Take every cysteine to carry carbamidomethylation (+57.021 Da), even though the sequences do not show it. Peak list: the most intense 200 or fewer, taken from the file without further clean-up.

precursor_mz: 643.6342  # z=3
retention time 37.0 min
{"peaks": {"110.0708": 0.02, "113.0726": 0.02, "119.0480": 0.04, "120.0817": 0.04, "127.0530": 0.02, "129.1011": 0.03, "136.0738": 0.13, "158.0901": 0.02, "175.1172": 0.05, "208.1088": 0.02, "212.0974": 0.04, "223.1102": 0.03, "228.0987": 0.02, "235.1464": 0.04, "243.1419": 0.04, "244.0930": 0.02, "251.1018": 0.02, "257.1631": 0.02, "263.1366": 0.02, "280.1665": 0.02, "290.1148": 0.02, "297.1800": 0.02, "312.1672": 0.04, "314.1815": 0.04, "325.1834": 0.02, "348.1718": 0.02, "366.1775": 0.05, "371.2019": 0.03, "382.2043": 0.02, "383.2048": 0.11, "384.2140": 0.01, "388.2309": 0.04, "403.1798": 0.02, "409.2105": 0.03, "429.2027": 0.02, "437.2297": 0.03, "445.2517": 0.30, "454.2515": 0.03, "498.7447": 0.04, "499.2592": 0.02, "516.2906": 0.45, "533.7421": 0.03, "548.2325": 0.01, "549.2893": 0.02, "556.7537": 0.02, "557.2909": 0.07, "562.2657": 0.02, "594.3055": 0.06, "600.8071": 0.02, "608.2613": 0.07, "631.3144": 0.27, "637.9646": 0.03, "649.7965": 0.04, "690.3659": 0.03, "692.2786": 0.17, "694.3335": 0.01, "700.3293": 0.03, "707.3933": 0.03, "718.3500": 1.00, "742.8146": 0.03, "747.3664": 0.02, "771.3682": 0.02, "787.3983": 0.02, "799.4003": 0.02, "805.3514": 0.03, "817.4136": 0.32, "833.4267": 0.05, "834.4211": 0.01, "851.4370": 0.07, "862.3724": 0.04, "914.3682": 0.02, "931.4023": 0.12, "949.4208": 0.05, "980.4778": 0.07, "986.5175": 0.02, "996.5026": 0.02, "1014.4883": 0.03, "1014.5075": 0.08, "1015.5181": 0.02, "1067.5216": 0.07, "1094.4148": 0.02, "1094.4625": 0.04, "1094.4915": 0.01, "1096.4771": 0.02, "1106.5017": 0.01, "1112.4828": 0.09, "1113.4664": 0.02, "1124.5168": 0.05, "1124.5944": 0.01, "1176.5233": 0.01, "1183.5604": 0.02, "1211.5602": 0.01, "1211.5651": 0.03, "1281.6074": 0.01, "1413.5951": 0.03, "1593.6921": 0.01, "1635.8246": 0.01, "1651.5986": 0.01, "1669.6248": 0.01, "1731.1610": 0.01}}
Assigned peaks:
ion	m/z
y1 +R	175.1172
y4 +GGV	388.2309
y5 +G	445.2517
y6 +A	516.2906
y7 +D	631.3144
y8 +S	718.3500
y9 +V	817.4136
y9++	409.2105
y10 +Y	980.4778
y11 +S	1067.5216
y12 +G	1124.5168
b2 +KN	243.1419
b6	692.2786
b7 +L	805.3514
b7++	403.1798
b8 +G	862.3724
b9 +S	949.4208
b10 +Y	1112.4828
b11 +V	1211.5602
b12++ +S	649.7965
b13 +D	1413.5951
b14++ +A	742.8146
y1-NH3	158.0901
y2-NH3	257.1631
y3-NH3	314.1815
y4-NH3	371.2019
y6-NH3	499.2592
y8-H2O	700.3293
y9-H2O	799.4003
y12-H2O	1106.5017
b2-H2O++	113.0726
b3-H3PO4	312.1672
b4-H3PO4	383.2048
b6-H3PO4	594.3055
b7-H3PO4	707.3933
b9-H3PO4	851.4370
b9-H2O	931.4023
b10-H3PO4	1014.5075
b10-H2O	1094.4625
b10-NH3++	548.2325
b11-H3PO4++	557.2909
b12-H3PO4++	600.8071
prec-NH3+++	637.9646
DAG internal	244.0930
SY internal	251.1018
YV internal	263.1366
imm Y	136.0738
b10-H3PO4 13C	1015.5181
Possible sequences:
#1 KNS[Phospho]APNLGSYVSDAGGGVR: 99%
Modifications: phosphorylation on S3; Molecular formula: C77H126N25O31P; Calculated mass: 1927.8789 Da; Precursor mass error: +1.0 ppm; Observed mass: 1927.881 Da

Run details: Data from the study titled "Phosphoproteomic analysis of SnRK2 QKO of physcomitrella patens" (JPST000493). Conditions of this sample: organism: Physcomitrella patens. The protease here was trypsin. Mass spectrometer: TripleTOF 5600.